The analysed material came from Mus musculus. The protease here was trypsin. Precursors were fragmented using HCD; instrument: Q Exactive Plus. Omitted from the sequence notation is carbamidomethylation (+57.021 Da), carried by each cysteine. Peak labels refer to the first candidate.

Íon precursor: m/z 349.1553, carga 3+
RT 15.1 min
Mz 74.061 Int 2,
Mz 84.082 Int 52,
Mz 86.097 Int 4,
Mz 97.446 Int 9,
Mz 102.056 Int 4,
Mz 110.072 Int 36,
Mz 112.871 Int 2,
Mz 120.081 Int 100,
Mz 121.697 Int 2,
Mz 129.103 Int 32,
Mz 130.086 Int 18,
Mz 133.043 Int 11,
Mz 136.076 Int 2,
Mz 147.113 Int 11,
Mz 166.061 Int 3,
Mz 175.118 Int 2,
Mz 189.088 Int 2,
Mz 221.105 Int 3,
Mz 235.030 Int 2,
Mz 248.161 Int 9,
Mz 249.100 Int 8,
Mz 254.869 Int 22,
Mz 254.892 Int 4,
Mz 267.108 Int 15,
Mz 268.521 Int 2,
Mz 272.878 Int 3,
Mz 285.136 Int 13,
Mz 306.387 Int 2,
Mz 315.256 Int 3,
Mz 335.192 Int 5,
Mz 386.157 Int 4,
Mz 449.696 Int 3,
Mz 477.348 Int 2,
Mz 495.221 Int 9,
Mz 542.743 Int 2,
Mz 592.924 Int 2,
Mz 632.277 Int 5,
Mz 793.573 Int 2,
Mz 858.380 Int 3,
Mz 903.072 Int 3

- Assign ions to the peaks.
  y1+ 147.113 | y1++ 74.061 | y2+ 248.161 | y3+ 335.192 | y4+ 495.221 | y5+ 632.277 | y7++ 449.696 | b2+ 285.136 | y1-H2O+ 129.103 | y1-NH3+ 130.086 | int. ST 189.088 | int. HE-H2O 249.100 | int. HE 267.108 | K-NH3 immonium 84.082 | E immonium 102.056 | H immonium 110.072 | F immonium 120.081 | C(cam) immonium 133.043

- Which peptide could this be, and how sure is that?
  FHEHCSTK
Confidence in the match: 99%
Not ruled out: none found